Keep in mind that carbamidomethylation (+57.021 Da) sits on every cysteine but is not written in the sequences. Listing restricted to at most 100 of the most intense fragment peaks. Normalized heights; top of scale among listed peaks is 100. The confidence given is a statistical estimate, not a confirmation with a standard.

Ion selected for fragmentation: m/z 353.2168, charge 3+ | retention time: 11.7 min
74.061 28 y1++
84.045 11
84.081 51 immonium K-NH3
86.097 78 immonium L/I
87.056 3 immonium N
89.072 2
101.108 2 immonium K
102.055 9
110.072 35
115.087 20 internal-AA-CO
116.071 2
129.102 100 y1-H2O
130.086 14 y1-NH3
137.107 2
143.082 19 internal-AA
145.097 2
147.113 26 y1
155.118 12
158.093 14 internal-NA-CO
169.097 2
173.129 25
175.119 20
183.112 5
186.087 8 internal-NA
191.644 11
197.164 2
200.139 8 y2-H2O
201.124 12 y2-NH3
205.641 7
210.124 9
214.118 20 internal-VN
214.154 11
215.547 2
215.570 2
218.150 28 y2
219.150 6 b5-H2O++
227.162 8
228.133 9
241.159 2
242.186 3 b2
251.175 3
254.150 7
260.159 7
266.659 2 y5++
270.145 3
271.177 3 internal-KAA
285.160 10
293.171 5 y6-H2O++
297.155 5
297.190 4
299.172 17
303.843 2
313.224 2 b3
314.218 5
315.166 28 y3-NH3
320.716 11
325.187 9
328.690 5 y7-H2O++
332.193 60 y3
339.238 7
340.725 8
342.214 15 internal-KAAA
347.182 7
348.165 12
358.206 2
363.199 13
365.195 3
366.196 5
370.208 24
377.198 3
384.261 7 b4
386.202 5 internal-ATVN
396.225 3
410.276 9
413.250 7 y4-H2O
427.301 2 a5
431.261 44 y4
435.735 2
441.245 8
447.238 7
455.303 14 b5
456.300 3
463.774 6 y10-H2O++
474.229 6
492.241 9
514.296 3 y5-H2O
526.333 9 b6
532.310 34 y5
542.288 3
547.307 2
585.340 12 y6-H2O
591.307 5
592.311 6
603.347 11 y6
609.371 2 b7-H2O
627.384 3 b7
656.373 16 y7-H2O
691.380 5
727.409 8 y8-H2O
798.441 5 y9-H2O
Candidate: IKAAAATVNAK, 0.99
Chemical formula: C46H84N14O14
Theoretical neutral mass: 1056.6291 Da
Mass error: -0.5 ppm
Share of listed intensity explained: 64%
Backbone bonds with an ion: 9 of 10
From protein: Fumarate hydratase class II (fumC, Q0RCP9)
Location: 70-80
Observed mass: 1056.629 Da
Residues the ladder does not order: I1-K2
Looks chimeric with: QVHVVESTR (3+), giving y1 175.119, b2 228.133, y3 363.199, b3 365.195, y4 492.241, y5 591.307

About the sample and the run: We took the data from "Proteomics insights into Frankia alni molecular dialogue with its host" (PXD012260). Sample species: Frankia alni ACN14a. The sample: strain: ACN14a. Enzyme used for proteolysis: trypsin. Acquisition instrument: Q Exactive.